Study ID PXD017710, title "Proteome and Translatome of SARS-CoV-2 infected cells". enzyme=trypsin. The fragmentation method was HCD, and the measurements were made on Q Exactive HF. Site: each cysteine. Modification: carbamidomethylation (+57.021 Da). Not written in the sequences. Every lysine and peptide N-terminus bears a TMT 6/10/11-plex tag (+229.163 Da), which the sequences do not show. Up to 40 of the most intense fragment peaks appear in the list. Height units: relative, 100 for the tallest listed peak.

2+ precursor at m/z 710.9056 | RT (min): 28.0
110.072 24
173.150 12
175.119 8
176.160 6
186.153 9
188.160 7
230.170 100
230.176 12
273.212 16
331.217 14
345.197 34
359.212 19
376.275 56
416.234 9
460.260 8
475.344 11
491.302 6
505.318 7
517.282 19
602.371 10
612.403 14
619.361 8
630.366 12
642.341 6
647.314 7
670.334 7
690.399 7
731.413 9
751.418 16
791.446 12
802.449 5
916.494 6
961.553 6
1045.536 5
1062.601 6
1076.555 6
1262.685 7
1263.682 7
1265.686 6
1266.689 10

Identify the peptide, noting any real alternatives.
  ETGITANEK (99%)

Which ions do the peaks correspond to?
230.17: intact tag | 331.22: a1 | 359.21: b1 | 376.28: y1 | 460.26: b2 | 505.32: y2 | 517.28: b3 | 602.37: a4 | 619.36: y3 | 630.37: b4 | 690.40: y4 | 731.41: b5 | 791.45: y5 | 802.45: b6 | 916.49: b7 | 961.55: y7 | 1045.54: b8 | 1062.60: y8

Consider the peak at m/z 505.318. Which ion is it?
m/z 505.318 is labelled y2, which refers to the last 2 residues (EK), charge 1+.

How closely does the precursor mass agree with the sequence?
The calculated m/z equals 710.9060; accordingly, the error equals -0.6 ppm.